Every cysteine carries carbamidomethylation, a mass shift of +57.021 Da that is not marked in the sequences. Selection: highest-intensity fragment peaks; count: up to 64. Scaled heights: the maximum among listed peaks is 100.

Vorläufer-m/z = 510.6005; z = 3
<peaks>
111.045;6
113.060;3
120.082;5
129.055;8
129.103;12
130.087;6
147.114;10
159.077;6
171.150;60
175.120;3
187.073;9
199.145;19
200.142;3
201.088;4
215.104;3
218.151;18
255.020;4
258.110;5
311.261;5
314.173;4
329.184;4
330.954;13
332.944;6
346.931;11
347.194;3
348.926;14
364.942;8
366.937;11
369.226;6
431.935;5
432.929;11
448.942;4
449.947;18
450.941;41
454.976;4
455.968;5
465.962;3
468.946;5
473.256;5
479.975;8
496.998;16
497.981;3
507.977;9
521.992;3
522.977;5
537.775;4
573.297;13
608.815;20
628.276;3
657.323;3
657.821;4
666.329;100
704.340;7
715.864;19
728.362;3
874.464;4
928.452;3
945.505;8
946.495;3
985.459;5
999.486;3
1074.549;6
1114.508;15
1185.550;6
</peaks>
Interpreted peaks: 147.114 [y1], 218.151 [y2], 347.194 [y3], 874.464 [y7], 945.505 [y8], 473.256 [y8++], 1074.549 [y9], 537.775 [y9++], 573.297 [y10++], 608.815 [y11++], 666.329 [y12++], 715.864 [y13++], 199.145 [b2], 314.173 [b3], 129.103 [y1-H2O], 130.087 [y1-NH3], 200.142 [y2-H2O], 329.184 [y3-H2O], 657.323 [y12-H2O++], 657.821 [y12-NH3++], 171.150 [a2], 159.077 [DA-CO internal], 187.073 [DA internal], 201.088 [AE internal], 215.104 [VD internal], 258.110 [DAA internal]
Suggested sequence: VVDAAEAERLEEAK (almost certain)
Modified residues: none
Chemical formula: C64H108N18O25
Precursor error: +4.2 ppm
Matched intensity: 55%
Bond coverage: 10 of 13
Organism: Homo sapiens
Measured neutral mass: 1528.780 Da
Order not fixed by the main ion series: E8-E11

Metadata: Sample from Homo sapiens. Precursor fragmentation: HCD.